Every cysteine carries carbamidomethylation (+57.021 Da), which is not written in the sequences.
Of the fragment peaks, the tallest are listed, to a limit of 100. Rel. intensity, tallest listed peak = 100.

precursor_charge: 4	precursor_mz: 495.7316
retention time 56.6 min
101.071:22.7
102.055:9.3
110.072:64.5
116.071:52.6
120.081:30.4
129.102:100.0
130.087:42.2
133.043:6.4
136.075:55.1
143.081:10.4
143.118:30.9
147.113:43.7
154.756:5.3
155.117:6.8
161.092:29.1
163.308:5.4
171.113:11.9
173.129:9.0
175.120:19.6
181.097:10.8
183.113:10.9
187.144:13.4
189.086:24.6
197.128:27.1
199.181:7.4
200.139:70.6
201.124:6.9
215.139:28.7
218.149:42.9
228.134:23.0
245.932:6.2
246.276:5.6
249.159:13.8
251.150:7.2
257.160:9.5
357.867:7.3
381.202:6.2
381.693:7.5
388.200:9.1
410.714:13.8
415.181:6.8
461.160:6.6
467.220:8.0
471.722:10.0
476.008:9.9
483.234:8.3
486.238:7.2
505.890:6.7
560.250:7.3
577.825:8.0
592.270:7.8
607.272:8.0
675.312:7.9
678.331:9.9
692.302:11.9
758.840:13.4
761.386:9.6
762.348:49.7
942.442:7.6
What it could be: {"STLYCHYLLHCQEQK": 0.99}
Modifications: only the fixed ones
Theoretical neutral mass: 1978.9030 Da
Backbone bonds with an ion: 8 of 14
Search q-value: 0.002
Stretches of unproven order: S1-T2, H6-L8, C11-Q14
Fragment ions:
| m/z | ion |
|---|---|
| 101.07 | imm(Q) |
| 102.06 | imm(E) |
| 110.07 | imm(H) |
| 129.10 | y1-H2O |
| 130.09 | y1-NH3 |
| 133.04 | imm(C(cam)) |
| 136.08 | imm(Y) |
| 147.11 | y1 |
| 161.09 | a2 |
| 189.09 | b2 |
| 257.16 | y2-H2O |
| 415.18 | y6++ |
| 461.16 | internal YCH |
| 471.72 | y7++ |
| 505.89 | y11+++ |
| 560.25 | y12+++ |
| 678.33 | y10++ |
| 692.30 | y5 |
| 942.44 | y7 |

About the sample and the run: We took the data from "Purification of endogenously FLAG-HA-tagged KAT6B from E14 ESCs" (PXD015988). The sample analysed here came from Mus musculus. Protease for the digest: trypsin. Precursors were fragmented using HCD; instrument: Orbitrap Fusion Lumos.